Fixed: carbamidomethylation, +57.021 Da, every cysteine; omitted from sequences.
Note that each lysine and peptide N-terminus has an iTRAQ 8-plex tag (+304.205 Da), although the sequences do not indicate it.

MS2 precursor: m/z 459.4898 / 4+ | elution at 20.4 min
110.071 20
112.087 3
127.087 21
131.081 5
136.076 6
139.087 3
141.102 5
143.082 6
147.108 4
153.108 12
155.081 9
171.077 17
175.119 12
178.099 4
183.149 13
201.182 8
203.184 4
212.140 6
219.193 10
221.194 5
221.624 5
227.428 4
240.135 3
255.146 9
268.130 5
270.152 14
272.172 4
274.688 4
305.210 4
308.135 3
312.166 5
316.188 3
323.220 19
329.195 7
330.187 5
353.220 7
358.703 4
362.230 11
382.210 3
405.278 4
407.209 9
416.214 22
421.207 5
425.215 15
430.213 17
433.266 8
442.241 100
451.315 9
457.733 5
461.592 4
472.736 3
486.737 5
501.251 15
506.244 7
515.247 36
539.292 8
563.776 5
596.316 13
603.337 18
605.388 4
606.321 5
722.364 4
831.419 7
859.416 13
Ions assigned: {"y1": 175.119, "y2": 272.172, "y3": 329.195, "y4": 442.241, "y4++": 221.624, "y5": 539.292, "y5++": 270.152, "y6": 596.316, "b5": 722.364, "b6": 859.416, "b6++": 430.213, "b7++": 486.737, "b8++": 515.247, "b9++": 563.776, "y2-NH3": 255.146, "y3-NH3": 312.166, "y4-NH3": 425.215, "b6-H2O++": 421.207, "b8-H2O++": 506.244, "internal GP-CO": 127.087, "internal P(ox)G-CO": 143.082, "internal GP": 155.081, "internal P(ox)G": 171.077, "internal P(ox)GP": 268.130, "internal GHP(ox)": 308.135, "imm(H)": 110.071, "imm(R-NH3)": 112.087}
Suggested sequence: DGTSGHP(ox)GPIGPP(ox)GPR
Conf.: 0.90
Other contenders: n/a
Modifications: oxidation on P7 and oxidation on P13; Molecular formula: C71[13C]7H123N24[15N]O26; Calculated monoisotopic mass: 1833.9276 Da; Precursor error: +1.3 ppm; Share of listed intensity explained: 58%; Bond coverage: 11 of 15; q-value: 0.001; Measured neutral mass: 1833.930 Da

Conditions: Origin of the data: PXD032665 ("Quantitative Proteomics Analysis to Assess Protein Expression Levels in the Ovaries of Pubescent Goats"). The material is from Capra hircus. Digest: trypsin. Which instrument? Q Exactive HF.